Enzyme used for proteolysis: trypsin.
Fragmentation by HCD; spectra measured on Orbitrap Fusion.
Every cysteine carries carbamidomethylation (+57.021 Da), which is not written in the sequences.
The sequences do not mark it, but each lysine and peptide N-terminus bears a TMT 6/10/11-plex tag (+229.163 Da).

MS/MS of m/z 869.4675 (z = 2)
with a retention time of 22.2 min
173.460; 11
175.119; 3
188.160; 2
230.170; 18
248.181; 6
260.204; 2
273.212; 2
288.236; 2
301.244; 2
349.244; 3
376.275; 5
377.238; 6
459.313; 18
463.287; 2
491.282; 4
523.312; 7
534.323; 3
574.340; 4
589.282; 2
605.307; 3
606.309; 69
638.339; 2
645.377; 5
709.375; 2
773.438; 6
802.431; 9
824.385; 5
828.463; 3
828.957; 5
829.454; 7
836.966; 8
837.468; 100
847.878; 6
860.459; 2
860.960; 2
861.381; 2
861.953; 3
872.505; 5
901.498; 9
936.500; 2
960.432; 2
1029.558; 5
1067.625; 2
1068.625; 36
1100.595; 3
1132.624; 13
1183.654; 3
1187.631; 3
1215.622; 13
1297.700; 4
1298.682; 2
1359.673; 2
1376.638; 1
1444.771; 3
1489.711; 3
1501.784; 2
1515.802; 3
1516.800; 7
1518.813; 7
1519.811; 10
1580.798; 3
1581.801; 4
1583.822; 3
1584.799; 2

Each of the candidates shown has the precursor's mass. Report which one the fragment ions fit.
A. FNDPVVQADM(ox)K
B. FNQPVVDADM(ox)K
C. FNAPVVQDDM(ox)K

The peptide is FNDPVVQADM(ox)K (A). Matched b and y ions per candidate: 14 for A, 9 for B and 7 for C.

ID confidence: 99%
Assignments: 230.170: whole tag, 349.244: a1, 376.275: y1, 377.238: b1, 459.313: y2-CH4SO, 463.287: a2, 491.282: b2, 523.312: y2, 574.340: y3-CH4SO, 589.282: b3-NH3, 606.309: b3, 638.339: y3, 645.377: y4-CH4SO, 709.375: y4, 773.438: y5-CH4SO, 802.431: b5, 837.468: precursor-CH4SO++, 860.459: precursor-H2O++, 860.960: precursor-NH3++, 872.505: y6-CH4SO, 901.498: b6, 936.500: y6, 1029.558: b7, 1068.625: y8-CH4SO, 1100.595: b8, 1132.624: y8, 1183.654: y9-CH4SO, 1187.631: a9, 1215.622: b9, 1297.700: y10-CH4SO